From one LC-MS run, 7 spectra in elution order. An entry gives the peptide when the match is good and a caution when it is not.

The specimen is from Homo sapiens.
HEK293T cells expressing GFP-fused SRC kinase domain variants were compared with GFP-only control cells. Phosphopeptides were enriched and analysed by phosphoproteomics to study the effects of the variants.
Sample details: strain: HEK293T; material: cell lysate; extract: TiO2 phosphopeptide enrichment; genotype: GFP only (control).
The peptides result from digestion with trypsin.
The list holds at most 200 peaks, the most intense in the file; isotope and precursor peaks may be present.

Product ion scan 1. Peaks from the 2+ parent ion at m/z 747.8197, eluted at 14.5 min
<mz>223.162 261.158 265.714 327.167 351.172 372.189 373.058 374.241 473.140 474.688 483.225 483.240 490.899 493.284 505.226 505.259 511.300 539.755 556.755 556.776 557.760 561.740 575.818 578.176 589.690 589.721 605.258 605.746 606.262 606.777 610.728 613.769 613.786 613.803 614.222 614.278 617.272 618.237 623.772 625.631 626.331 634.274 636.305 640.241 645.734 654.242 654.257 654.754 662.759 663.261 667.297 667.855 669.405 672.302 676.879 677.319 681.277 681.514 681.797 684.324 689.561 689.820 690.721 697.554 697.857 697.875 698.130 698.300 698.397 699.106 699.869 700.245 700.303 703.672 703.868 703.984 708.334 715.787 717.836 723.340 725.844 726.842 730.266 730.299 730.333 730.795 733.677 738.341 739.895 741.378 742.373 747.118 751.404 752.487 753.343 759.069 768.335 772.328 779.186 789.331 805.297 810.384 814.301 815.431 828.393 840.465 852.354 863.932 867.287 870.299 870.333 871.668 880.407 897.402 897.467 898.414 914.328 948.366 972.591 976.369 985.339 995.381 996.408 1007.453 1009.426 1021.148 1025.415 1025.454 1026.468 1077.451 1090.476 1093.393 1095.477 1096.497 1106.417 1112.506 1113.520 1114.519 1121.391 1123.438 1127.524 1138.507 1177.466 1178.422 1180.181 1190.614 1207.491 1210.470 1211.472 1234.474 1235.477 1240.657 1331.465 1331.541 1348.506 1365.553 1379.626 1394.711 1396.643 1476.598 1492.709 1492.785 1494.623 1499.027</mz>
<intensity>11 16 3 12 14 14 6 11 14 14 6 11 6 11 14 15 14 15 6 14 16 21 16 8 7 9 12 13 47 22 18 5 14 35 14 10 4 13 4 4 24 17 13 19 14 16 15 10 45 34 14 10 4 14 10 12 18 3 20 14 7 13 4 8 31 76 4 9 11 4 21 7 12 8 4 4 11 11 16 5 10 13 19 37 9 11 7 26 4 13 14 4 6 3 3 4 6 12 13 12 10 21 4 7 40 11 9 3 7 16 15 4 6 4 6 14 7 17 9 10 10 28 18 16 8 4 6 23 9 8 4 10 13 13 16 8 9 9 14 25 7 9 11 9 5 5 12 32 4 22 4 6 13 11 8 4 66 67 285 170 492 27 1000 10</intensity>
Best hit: GLNSQS[Phospho]SDDHLNK
Chance of being right: 85%
Could also be: other, 15%
Annotated peaks: y2 at 261.16, b4 at 372.19, y3 at 374.24, b5-NH3 at 483.23, y4 at 511.30, y10-H3PO4(2+) at 556.76, y10(2+) at 605.75, y11-H3PO4(2+) at 613.77, y5 at 626.33, y11-NH3(2+) at 654.24, y11(2+) at 662.76, y11(2+) M+1 at 663.26, y6-H2O at 723.34, y7-H2O at 810.38, y7 at 828.39, y8-H3PO4 at 897.40, y8 at 995.38, y9-H3PO4 at 1025.45, a10 at 1093.39, y9-NH3 at 1106.42, y10-H3PO4 at 1112.51, b10 at 1121.39, y9 at 1123.44, y10 at 1210.47, y10 M+1 at 1211.47, b11 at 1234.47, b11 M+1 at 1235.48, b12-NH3 at 1331.47, b12 at 1348.51, precursor at 1494.62

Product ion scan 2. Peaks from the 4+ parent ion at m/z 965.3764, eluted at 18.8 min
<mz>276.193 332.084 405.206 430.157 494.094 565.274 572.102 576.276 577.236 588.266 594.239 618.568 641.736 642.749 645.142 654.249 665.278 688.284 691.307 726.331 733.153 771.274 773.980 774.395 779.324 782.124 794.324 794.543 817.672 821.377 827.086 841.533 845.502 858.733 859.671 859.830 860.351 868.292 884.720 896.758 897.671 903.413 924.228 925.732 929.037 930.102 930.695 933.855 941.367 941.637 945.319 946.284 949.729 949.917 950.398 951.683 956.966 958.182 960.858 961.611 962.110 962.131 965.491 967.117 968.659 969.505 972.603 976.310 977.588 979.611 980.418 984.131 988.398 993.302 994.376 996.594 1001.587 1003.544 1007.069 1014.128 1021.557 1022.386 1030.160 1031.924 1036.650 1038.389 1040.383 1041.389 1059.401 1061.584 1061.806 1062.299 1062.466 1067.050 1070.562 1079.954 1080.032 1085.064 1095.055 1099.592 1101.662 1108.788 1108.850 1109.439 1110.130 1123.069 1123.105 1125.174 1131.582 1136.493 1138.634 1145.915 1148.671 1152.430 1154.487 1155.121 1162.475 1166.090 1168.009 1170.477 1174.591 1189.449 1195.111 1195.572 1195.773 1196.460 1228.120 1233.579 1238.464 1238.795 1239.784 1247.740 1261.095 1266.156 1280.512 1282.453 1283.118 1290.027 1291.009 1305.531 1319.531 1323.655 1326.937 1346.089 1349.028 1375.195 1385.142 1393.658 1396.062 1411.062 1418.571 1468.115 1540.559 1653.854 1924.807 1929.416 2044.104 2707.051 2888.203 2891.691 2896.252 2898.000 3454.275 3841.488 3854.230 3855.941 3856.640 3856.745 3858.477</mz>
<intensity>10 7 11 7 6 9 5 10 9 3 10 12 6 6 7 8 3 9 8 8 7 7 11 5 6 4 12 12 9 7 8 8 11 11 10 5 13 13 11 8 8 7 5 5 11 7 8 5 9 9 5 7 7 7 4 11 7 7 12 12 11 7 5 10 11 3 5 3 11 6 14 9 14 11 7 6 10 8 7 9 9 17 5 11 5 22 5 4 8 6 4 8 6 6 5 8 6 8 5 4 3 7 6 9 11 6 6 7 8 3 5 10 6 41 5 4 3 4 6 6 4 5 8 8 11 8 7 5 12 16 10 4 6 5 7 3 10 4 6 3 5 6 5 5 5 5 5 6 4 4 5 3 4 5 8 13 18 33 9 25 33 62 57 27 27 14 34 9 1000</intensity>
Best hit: RLEGTEHRQDNDT[Phospho]GNEEQEEEEDDEEEMEEK
Chance of being right: 35%
Could also be: RLEGT[Phospho]EHRQDNDTGNEEQEEEEDDEEEMEEK, 25%; other, 40%
The peaks do not settle the modification site.
Annotated peaks, assuming the first: y10(2+) at 641.74, y5 at 665.28, b12(2+) at 726.33, y6 at 794.32, b21(3+) at 859.67, precursor-H2O(4+) at 960.86, b25(3+) at 1022.39, y8 at 1038.39, b29(3+) at 1195.11, y10 at 1282.45, y12 at 1540.56, b28 at 3454.28, precursor at 3858.48

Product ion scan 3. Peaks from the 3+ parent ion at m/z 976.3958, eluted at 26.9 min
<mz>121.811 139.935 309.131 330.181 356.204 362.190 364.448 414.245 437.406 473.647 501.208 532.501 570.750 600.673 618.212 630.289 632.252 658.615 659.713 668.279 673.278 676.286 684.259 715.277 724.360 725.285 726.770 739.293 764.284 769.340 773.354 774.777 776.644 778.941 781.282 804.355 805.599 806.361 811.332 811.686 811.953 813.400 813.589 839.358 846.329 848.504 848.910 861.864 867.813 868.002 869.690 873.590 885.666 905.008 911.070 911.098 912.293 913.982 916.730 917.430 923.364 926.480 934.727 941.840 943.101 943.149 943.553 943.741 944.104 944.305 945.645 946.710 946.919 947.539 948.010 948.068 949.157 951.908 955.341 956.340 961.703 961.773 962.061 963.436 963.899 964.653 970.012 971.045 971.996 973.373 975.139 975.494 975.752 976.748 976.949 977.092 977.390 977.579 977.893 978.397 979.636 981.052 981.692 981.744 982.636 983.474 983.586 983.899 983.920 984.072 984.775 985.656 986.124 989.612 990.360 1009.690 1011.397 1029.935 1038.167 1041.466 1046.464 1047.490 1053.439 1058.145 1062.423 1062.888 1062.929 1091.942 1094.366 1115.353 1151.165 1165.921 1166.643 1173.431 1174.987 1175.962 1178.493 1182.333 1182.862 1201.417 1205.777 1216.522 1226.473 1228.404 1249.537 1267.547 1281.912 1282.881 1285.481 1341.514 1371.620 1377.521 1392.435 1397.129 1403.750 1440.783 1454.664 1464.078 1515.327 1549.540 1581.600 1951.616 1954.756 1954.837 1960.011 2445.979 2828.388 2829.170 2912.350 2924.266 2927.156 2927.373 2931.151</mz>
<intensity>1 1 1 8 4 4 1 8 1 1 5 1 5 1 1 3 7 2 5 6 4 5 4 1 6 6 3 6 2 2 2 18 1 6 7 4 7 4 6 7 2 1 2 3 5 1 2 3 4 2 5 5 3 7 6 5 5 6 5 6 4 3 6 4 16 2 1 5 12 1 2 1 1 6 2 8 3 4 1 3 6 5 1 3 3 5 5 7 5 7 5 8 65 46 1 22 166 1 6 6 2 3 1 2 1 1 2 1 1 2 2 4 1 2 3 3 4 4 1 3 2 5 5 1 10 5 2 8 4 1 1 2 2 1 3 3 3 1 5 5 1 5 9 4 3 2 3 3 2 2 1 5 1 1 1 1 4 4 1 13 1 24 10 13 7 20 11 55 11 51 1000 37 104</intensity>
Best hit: RGAAS[Phospho]QARGSDS[Phospho]EDGEFEIQAEDDAR
Chance of being right: 20%
Could also be: RGAAS[Phospho]QARGS[Phospho]DSEDGEFEIQAEDDAR, 20%; RGAASQARGS[Phospho]DS[Phospho]EDGEFEIQAEDDAR, 20%; other, 40%
The peaks do not settle the modification site.
Annotated peaks, assuming the first: b4 at 356.20, b13-H3PO4(2+) at 668.28, y6 at 676.29, y13-NH3(2+) at 739.29, b14(2+) at 774.78, y7 at 804.36, b16(2+) at 867.81, y8 at 917.43, precursor-H3PO4(3+) at 943.74, y9 at 1046.46, b19(2+) at 1062.42, b19(2+) M+1 at 1062.93, b22(2+) at 1226.47, b24(2+) at 1341.51, y25-NH3(2+) at 1377.52, precursor(2+) at 1464.08, precursor at 2927.16

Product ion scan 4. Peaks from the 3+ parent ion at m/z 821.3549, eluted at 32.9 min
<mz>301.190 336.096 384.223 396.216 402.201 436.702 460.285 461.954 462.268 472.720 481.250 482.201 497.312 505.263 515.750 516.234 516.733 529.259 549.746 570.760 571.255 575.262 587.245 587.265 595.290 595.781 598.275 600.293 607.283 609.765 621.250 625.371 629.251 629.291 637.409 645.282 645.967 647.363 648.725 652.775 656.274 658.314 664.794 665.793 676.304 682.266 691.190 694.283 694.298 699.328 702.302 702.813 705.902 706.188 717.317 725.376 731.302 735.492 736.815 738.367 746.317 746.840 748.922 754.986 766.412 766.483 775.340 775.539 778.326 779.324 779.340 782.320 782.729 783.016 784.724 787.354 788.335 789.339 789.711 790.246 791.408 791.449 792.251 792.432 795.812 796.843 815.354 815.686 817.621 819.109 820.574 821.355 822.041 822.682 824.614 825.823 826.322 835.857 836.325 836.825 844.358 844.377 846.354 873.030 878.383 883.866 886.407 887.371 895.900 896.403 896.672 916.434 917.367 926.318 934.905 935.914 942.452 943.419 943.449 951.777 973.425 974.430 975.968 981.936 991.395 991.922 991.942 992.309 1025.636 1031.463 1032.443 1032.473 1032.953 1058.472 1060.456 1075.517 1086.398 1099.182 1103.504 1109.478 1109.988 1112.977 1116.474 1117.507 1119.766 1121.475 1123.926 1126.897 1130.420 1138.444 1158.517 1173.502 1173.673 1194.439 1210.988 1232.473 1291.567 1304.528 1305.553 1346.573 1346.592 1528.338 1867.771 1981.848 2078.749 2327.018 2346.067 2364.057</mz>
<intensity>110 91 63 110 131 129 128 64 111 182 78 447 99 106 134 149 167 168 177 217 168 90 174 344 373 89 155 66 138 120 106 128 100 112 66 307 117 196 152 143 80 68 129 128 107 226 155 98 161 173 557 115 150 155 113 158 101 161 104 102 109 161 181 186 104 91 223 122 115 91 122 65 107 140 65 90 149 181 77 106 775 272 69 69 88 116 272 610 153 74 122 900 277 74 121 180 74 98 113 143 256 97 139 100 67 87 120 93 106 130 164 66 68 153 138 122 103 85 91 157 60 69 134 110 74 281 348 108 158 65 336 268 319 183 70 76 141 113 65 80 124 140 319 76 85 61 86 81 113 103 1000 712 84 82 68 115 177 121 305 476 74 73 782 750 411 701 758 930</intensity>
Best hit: SRWDETPASQMGGST[Phospho]PVLT[Phospho]PGK
Chance of being right: 65%
Could also be: SRWDETPASQMGGS[Phospho]TPVLT[Phospho]PGK, 25%
The peaks do not settle the modification site.
Annotated peaks, assuming the first: y3 at 301.19, internal T[Phospho]PG at 336.10, y4-H3PO4 at 384.22, b7(2+) at 436.70, y9-H3PO4(2+) at 481.25, y4 at 482.20, y5-H3PO4 at 497.31, b10-H2O(2+) at 570.76, b10-NH3(2+) at 571.26, y11(2+) at 587.25, y5 at 595.29, b11(2+) at 645.28, y12(2+) at 652.78, b5-H2O at 656.27, b12-H2O(2+) at 664.79, b13(2+) at 702.30, b14-H2O(2+) at 736.82, y15-H3PO4(2+) at 746.84, b6 at 775.34, b15-H3PO4(2+) at 787.35, y7 at 791.41, precursor-H2O(3+) at 815.35, precursor-NH3(3+) at 815.69, precursor(3+) at 821.36, b16-H3PO4(2+) at 835.86, b15(2+) at 836.33, b15(2+) M+1 at 836.83, y16(2+) at 844.36, b8 at 943.42, b18-H2O(2+) at 981.94, b19-H3PO4(2+) at 1032.44, b19-H3PO4(2+) M+1 at 1032.95, y11-H3PO4 at 1075.52, b21-H3PO4(2+) at 1109.48, b21-H3PO4(2+) M+1 at 1109.99, y10 at 1116.47, b10 at 1158.52, y11 at 1173.50, y12 at 1304.53, b12 at 1346.57, b17 at 1867.77

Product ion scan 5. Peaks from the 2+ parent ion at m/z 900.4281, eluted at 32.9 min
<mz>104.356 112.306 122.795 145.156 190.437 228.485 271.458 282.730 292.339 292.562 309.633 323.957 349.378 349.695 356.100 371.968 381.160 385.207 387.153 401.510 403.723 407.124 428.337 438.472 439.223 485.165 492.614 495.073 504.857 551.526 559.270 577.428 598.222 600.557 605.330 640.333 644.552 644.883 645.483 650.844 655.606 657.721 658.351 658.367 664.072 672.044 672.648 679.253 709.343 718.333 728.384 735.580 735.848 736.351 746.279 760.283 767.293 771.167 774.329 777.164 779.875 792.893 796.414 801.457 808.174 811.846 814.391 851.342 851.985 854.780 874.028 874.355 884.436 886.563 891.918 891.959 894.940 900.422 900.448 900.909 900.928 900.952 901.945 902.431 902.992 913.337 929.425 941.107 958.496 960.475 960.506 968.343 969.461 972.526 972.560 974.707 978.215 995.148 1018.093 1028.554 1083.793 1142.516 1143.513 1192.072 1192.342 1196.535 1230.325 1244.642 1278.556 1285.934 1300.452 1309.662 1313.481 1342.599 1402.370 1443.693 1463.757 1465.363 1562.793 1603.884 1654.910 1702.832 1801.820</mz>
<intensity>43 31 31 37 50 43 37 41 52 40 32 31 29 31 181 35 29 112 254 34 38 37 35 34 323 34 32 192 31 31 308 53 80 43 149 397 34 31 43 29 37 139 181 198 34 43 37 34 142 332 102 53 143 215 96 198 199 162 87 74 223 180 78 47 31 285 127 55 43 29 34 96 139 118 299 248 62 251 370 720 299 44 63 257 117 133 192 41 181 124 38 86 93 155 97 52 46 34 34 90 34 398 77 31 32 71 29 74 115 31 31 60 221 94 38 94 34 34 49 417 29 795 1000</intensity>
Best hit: DTLQTVSSS[Phospho]PVTEISR
Chance of being right: 60%
Could also be: DTLQTVSS[Phospho]SPVTEISR, 15%; DTLQTVS[Phospho]SSPVTEISR, 15%
The peaks do not settle the modification site.
Annotated peaks, assuming the first: b5 at 559.27, y5 at 605.33, b6-H2O at 640.33, b6 at 658.35, y13(2+) at 735.85, y13(2+) M+1 at 736.35, y7 at 801.46, b8-H2O at 814.39, precursor-NH3(2+) at 891.92, y10 at 1142.52, y10 M+1 at 1143.51, y12-H3PO4 at 1244.64, b12-H2O at 1278.56, y12 at 1342.60

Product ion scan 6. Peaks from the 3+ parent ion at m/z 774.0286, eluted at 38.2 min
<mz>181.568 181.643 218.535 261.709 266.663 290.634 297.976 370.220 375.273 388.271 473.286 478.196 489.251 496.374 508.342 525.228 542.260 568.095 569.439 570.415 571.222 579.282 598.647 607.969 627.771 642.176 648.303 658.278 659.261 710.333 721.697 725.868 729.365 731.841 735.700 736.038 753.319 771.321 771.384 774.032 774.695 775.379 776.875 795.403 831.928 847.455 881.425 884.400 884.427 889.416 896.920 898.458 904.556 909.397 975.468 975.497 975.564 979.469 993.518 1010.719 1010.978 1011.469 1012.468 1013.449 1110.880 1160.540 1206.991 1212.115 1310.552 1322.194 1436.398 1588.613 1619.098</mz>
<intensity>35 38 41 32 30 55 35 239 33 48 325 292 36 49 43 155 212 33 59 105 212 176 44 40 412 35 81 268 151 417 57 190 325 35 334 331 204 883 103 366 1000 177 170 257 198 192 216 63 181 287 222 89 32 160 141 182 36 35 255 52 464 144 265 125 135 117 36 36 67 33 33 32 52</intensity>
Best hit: EGLDISHLQGQEELLSS[Phospho]QEK
Chance of being right: 60%
Could also be: EGLDISHLQGQEELLS[Phospho]SQEK, 30%
The peaks do not settle the modification site.
Annotated peaks, assuming the first: y4 at 571.22, b13-NH3(2+) at 710.33, y6-H2O at 753.32, y6 at 771.32, precursor(3+) at 774.03, b15(2+) at 831.93, b8-H2O at 847.46, y7 at 884.40, y15(2+) at 896.92, b9-H2O at 975.50, b9 at 993.52, y17(2+) at 1010.98, y8 at 1013.45, y11-NH3 at 1310.55

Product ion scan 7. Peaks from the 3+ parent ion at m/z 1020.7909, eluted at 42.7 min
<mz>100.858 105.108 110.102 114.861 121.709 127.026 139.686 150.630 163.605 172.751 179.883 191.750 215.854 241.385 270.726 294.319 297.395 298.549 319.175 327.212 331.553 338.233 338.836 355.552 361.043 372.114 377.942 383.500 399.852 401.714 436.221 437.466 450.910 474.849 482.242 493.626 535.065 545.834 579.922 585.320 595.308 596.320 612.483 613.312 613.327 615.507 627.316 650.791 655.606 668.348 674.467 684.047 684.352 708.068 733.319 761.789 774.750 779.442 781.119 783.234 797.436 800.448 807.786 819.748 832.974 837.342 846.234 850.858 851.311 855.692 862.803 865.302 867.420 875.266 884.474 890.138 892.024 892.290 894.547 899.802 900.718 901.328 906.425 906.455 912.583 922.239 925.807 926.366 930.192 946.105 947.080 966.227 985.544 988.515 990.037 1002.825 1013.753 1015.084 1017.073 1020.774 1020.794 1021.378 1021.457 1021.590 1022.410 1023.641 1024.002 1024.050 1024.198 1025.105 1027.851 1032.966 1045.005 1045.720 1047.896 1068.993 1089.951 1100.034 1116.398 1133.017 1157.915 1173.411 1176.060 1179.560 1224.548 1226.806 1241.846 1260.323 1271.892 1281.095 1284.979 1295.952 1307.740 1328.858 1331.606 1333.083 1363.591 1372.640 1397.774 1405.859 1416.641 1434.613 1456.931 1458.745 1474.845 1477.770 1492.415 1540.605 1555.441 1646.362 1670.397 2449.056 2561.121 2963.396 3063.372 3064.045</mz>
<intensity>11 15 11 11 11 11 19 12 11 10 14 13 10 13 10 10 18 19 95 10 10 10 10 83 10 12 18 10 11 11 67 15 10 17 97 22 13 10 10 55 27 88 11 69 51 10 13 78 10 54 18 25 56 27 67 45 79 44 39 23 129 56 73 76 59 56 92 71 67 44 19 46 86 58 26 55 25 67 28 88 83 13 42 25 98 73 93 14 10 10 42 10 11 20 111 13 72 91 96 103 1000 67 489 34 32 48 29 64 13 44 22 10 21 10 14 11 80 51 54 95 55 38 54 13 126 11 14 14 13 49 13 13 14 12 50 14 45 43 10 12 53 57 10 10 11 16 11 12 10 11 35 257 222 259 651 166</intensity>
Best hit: EVGDVIALSDITSSGAADRS[Phospho]QEPS[Phospho]PVGSR
Chance of being right: 20%
Could also be: EVGDVIALSDITS[Phospho]SGAADRSQEPS[Phospho]PVGSR, 15%; EVGDVIALSDITSS[Phospho]GAADRSQEPS[Phospho]PVGSR, 10%; EVGDVIALSDITSSGAADRSQEPS[Phospho]PVGS[Phospho]R, 10%; other, 45%
The peaks do not settle the modification site.
Annotated peaks, assuming the first: y3 at 319.18, b6-H2O at 595.31, b6 at 613.31, b7 at 684.35, b8-H2O at 779.44, b8 at 797.44, y15(2+) at 837.34, b9 at 884.47, precursor(3+) at 1020.79, y19-H2O(2+) at 1022.41, b22-NH3(2+) at 1133.02, y23(2+) at 1224.55, y27(2+) at 1416.64, b28-H2O(2+) at 1434.61, y24 at 2561.12